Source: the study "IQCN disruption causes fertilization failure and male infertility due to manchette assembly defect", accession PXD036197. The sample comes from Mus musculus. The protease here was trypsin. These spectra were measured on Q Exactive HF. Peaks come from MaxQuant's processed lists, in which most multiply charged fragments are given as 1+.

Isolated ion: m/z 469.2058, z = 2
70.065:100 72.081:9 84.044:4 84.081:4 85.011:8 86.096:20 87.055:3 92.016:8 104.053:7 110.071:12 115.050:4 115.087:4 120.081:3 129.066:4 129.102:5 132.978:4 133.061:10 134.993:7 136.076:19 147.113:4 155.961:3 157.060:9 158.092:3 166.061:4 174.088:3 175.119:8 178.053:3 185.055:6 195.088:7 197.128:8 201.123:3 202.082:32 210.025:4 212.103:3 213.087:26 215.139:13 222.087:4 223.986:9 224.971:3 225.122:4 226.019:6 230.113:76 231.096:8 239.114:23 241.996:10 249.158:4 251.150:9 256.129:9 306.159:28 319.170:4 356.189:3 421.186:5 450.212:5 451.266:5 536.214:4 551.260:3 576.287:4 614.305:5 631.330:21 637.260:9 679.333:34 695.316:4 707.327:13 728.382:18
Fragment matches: 175.119 is y1, 306.159 is y2, 421.186 is y3, 536.214 is y4, 637.260 is y5, 202.082 is b2, 158.092 is y1-NH3, 185.055 is b2-NH3, 174.088 is a2, 72.081 is immonium V, 87.055 is immonium N, 104.053 is immonium M
Likeliest peptide: SNVTDDMR [99%]
Elemental formula: C35H60N12O16S | Monoisotopic mass: 936.3971 Da | Mass error: -0.1 ppm | Intensity explained: 17% | Bonds covered: 6 of 7 | Protein match: Retinal dehydrogenase 2 (Aldh1a2, Q62148) | Residues the ladder does not order: S1-N2